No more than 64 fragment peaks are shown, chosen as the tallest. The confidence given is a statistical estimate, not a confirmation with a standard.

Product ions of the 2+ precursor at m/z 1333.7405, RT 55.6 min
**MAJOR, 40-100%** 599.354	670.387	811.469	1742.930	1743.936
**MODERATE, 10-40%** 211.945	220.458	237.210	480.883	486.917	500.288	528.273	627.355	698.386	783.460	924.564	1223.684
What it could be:
- SGVGGGIVALLPNNFIISTWAPGLNAK	90%
Modifications: none
Chemical formula: C123H196N32O34
Theoretical neutral mass: 2665.4592 Da
Bonds covered: 7 of 26
Taxon: Cellulophaga lytica
Neutral mass: 2665.466 Da
Ions assigned:
mz,ion
500.288,a7
528.273,b7
599.354,y6
627.355,b8
670.387,y7
698.386,b9
811.469,b10
924.564,b11
1742.930,y16
1743.936,y16 isotope

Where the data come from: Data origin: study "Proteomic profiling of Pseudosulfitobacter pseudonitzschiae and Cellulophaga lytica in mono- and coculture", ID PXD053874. The study covers Cellulophaga lytica and Pseudosulfitobacter pseudonitzschiae. Cells harvested from RMAR agar plates, lysed in SDS/DTT buffer by sonication, digested using protein aggregation capture on microparticles; nano-LC (nLC1000) Orbitrap Exploris 480 data-dependent MS/MS, label-free quantification with MaxQuant. Proteins were cut into peptides with trypsin. Spectra were recorded on Orbitrap Exploris 480 using HCD fragmentation.